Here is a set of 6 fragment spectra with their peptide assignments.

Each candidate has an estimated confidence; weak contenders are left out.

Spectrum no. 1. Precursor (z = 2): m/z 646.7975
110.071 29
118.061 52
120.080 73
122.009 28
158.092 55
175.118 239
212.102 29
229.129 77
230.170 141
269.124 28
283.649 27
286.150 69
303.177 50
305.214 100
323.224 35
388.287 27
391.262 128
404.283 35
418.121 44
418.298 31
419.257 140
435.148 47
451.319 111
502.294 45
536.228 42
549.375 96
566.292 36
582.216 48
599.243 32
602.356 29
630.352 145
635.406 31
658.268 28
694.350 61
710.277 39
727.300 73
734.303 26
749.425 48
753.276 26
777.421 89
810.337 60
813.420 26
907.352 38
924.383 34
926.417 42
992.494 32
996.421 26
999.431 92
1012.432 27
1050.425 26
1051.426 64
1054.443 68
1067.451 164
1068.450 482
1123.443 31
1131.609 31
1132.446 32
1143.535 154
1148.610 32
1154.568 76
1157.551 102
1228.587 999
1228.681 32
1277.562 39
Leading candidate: [+304.2071]-NM[+15.9949]QFC[+45.9877]QR
Certainty: probable
Fragment matches: 120.080 is imm(F); 158.092 is y(1)-NH3; 175.118 is y(1); 286.150 is y(2)-NH3; 303.177 is y(2); 305.214 is tag ion; 391.262 is a(1); 419.257 is b(1); 435.148 is y(3)-NH3; 502.294 is b(2)-CH4SO; 566.292 is b(2); 582.216 is y(4)-NH3; 599.243 is y(4); 630.352 is b(3)-CH4SO; 694.350 is b(3); 710.277 is y(5)-NH3; 727.300 is y(5); 777.421 is b(4)-CH4SO; 810.337 is y(6)-CH4SO; 926.417 is b(5)-CH4SO

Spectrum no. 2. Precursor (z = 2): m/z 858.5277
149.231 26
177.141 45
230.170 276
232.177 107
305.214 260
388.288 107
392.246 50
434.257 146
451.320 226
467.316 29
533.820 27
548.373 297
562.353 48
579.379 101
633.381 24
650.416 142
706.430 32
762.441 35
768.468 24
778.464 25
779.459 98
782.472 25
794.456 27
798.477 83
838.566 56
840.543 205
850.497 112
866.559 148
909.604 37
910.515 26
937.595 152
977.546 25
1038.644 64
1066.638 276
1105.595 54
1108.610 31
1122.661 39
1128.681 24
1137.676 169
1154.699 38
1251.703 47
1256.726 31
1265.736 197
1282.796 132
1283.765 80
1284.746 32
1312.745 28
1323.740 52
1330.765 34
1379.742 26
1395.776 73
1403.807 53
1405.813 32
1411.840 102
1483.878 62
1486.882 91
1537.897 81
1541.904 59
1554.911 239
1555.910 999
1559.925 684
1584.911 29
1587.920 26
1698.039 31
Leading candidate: (tmtpro)-EK(tmtpro)AEAQK(tmtpro)
Certainty: secure
Fragment matches: 305.214 is tag ion; 434.257 is b(1); 451.320 is y(1); 533.820 is b(4)++; 562.353 is y(2)-NH3; 579.379 is y(2); 650.416 is y(3); 779.459 is y(4); 838.566 is a(2); 850.497 is y(5); 866.559 is b(2); 909.604 is a(3); 937.595 is b(3); 1038.644 is a(4); 1066.638 is b(4); 1137.676 is b(5); 1265.736 is b(6); 1282.796 is y(6)

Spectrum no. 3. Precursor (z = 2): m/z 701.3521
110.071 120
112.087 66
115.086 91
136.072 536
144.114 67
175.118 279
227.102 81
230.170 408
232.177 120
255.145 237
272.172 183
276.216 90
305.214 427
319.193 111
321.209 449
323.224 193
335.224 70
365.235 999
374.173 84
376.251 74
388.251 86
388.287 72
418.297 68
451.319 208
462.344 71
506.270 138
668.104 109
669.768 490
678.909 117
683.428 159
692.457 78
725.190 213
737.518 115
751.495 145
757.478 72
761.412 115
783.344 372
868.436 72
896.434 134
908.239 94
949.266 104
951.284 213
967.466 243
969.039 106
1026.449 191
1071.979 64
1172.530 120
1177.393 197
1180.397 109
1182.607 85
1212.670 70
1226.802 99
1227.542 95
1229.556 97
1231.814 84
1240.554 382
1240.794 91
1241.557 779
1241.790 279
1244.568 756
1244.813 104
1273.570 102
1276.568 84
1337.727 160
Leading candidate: [+304.2071]-AGC[+45.9877]SNIAYPR
Certainty: probable
Fragment matches: 112.087 is imm(R-NH3); 175.118 is y(1); 255.145 is y(2)-NH3; 272.172 is y(2); 305.214 is tag ion; 376.251 is b(1); 506.270 is y(4); 783.344 is b(5); 868.436 is a(6); 896.434 is b(6); 967.466 is b(7); 1026.449 is y(9)

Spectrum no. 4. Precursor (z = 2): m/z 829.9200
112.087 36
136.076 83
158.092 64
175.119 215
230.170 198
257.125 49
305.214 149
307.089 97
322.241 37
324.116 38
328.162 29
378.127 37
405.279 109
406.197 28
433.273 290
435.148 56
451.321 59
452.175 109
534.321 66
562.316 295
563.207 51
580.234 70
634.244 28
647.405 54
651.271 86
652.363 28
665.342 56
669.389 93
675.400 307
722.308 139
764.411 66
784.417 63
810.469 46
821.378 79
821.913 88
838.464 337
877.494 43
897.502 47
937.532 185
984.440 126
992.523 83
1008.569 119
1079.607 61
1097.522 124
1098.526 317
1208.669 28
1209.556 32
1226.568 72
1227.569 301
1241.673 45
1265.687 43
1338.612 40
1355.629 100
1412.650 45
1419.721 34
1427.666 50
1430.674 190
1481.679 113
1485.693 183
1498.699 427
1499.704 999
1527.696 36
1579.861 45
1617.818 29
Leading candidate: [+304.2071]-QELYVAAQGAC[+45.9877]R
Certainty: probable
Fragment matches: 112.087 is imm(R-NH3); 136.076 is imm(Y); 158.092 is y(1)-NH3; 175.119 is y(1); 257.125 is internal-AQG; 305.214 is tag ion; 307.089 is y(2)-NH3; 324.116 is y(2); 328.162 is internal-AAQG; 378.127 is y(3)-NH3; 405.279 is a(1); 406.197 is internal-ELY; 433.273 is b(1); 435.148 is y(4)-NH3; 452.175 is y(4); 534.321 is a(2); 562.316 is b(2); 563.207 is y(5)-NH3; 580.234 is y(5); 634.244 is y(6)-NH3; 647.405 is a(3); 651.271 is y(6); 675.400 is b(3); 722.308 is y(7); 810.469 is a(4); 821.378 is y(8); 838.464 is b(4); 937.532 is b(5); 984.440 is y(9); 1008.569 is b(6); 1079.607 is b(7); 1097.522 is y(10); 1226.568 is y(11)

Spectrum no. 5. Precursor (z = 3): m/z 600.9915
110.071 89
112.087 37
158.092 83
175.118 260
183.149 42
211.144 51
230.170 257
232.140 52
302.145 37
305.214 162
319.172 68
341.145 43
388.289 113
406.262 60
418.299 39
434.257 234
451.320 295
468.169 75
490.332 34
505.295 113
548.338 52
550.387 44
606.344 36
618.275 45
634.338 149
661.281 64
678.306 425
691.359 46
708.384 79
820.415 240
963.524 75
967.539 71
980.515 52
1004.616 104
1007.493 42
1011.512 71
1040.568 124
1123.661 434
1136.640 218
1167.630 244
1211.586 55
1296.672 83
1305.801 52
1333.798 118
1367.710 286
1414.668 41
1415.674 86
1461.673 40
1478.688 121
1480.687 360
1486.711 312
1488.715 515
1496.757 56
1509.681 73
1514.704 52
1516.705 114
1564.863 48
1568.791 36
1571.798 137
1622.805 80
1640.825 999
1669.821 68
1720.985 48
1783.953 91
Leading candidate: [+304.2071]-EAEGK[+304.2071]PLC[+45.9877]SGR
Certainty: probable
Fragment matches: 112.087 is imm(R-NH3); 158.092 is y(1)-NH3; 175.118 is y(1); 232.140 is y(2); 302.145 is y(3)-NH3; 305.214 is tag ion; 319.172 is y(3); 406.262 is a(1); 434.257 is b(1); 468.169 is y(4); 505.295 is b(2); 606.344 is a(3); 634.338 is b(3); 661.281 is y(6)-NH3; 678.306 is y(6); 691.359 is b(4); 1123.661 is b(5); 1167.630 is y(8); 1296.672 is y(9); 1305.801 is a(7); 1333.798 is b(7); 1367.710 is y(10)

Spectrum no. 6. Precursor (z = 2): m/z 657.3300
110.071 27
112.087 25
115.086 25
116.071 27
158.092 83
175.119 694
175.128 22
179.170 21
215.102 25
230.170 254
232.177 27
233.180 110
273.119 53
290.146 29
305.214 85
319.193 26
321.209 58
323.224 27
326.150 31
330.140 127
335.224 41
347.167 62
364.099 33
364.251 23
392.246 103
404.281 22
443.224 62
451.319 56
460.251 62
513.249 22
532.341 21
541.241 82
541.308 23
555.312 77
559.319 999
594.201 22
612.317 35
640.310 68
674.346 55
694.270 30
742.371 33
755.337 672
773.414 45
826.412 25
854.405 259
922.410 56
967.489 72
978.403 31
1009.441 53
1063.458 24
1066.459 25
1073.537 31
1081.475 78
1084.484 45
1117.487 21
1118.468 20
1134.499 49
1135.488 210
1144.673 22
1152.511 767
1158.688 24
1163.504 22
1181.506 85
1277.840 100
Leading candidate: [+304.2071]-SC[+45.9877]VDVLGDR
Certainty: probable
Fragment matches: 112.087 is imm(R-NH3); 158.092 is y(1)-NH3; 175.119 is y(1); 215.102 is internal-VD; 273.119 is y(2)-NH3; 290.146 is y(2); 305.214 is tag ion; 330.140 is y(3)-NH3; 347.167 is y(3); 364.099 is internal-C[+45.9877]VD; 364.251 is a(1); 392.246 is b(1); 443.224 is y(4)-NH3; 460.251 is y(4); 513.249 is a(2); 541.241 is b(2); 541.308 is y(5)-H2O; 559.319 is y(5); 612.317 is a(3); 640.310 is b(3); 674.346 is y(6); 755.337 is b(4); 773.414 is y(7); 826.412 is a(5); 854.405 is b(5); 922.410 is y(8); 967.489 is b(6)

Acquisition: The biological source of the sample is Mus musculus. Proteomic atlas of aging across eight mouse tissues (aorta, brain, heart, kidney, liver, lung, gastrocnemius muscle, abdominal skin) from male mice aged 6, 15, 24 and 30 months, with 4 biological replicates per age. Whole-tissue lysates and, for five tissues, a low-soluble protein-enriched fraction were analysed with TMT16plex labelling, so each multiplexed run combines all ages. The digesting enzyme was trypsin. Note that the instrument was Orbitrap Fusion Lumos.